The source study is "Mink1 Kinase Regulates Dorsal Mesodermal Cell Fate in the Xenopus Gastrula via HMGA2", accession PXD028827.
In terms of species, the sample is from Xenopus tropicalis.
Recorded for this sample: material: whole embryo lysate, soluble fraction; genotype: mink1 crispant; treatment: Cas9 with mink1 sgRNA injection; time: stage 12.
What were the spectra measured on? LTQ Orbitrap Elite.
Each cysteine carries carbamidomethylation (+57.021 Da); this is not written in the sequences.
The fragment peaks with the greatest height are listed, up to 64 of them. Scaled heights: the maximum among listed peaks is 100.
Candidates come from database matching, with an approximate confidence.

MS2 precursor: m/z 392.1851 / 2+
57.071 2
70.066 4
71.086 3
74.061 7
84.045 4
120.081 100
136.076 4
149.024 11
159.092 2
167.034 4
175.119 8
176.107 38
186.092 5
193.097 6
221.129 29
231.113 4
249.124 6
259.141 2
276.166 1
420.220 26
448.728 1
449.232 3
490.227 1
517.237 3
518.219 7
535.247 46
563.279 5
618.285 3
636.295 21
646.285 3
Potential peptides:
  FTN[Deamidated]GSTR, secure, 99%
Modifications: deamidation on N3
Formula: C32H50N10O13
Protein: Succinate dehydrogenase [ubiquinone] flavoprotein subunit, mitochondrial (sdha, Q28ED0)
Residues: 504-510
Residues whose order the peaks leave open: G4-S5
Fragment assignments: 74.061 is imm. T, 120.081 is imm. F, 175.119 is y1, 221.129 is a2, 231.113 is b2-18, 249.124 is b2, 259.141 is y2-17, 276.166 is y2, 420.220 is y4, 517.237 is y5-18, 518.219 is y5-17, 535.247 is y5, 618.285 is y6-18, 636.295 is y6